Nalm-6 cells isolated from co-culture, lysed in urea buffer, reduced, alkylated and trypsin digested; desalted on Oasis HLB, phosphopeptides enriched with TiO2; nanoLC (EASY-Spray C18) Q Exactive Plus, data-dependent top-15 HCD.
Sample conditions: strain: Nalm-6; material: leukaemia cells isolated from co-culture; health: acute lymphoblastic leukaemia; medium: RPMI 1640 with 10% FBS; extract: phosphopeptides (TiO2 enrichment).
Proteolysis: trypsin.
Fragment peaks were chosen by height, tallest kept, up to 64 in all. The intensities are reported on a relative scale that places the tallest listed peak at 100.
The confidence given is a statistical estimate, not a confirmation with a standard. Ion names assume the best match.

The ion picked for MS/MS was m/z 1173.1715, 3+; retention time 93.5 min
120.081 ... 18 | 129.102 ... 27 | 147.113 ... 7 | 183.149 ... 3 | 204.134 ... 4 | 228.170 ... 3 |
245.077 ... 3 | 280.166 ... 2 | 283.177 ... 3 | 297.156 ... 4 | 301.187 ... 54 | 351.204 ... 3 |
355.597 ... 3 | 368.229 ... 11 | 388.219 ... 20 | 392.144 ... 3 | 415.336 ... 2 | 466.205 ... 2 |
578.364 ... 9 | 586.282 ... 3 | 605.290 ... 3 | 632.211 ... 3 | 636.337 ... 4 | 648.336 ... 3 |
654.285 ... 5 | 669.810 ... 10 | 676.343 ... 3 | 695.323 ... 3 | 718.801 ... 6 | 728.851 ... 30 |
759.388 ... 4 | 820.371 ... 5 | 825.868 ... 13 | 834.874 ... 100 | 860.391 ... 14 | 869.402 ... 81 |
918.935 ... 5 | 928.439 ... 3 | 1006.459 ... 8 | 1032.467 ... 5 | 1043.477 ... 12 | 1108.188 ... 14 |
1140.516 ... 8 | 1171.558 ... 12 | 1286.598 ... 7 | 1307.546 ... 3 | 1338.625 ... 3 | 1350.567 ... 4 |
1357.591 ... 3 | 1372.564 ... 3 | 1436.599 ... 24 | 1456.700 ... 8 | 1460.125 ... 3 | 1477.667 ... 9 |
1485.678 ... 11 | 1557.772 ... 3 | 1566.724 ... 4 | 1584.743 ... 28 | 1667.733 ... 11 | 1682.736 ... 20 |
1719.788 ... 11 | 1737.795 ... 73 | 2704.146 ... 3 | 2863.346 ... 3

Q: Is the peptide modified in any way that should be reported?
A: Yes, as follows: phosphorylation on S4 and phosphorylation on S17.

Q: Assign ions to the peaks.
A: 147.113 (y1); 204.134 (y2); 301.187 (y3); 388.219 (y4); 636.337 (y6); 928.439 (y8); 1043.477 (y9); 1171.558 (y10); 586.282 (y10^2); 1286.598 (y11); 1456.700 (y13); 728.851 (y13^2); 228.170 (b2); 466.205 (b4); 676.343 (b6); 1006.459 (b9); 1307.546 (b12); 654.285 (b12^2); 1436.599 (b13); 718.801 (b13^2); 1682.736 (b15); 129.102 (y1-H2O); 283.177 (y3-H2O); 1737.795 (y16-H3PO4); 869.402 (y16-H3PO4^2); 918.935 (y17-H3PO4^2); 1032.467 (y18-H2O^2); 1477.667 (y27-H3PO4^2); 368.229 (b4-H3PO4); 578.364 (b6-H3PO4); 759.388 (b7-H2O); 605.290 (b12-H3PO4^2); 1338.625 (b13-H3PO4); 669.810 (b13-H3PO4^2); 1485.678 (b14-H3PO4); 1584.743 (b15-H3PO4); 1140.516 (p-H3PO4^3); 245.077 (int ED); 392.144 (int DEF); 120.081 (F immonium)

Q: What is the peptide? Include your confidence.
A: VKAS[Phospho]PITNDGEDEFVPS[Phospho]DGLDKDEYTFSPGK (confidence 0.99)

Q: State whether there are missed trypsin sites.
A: It contains 2, located after K2 and K22.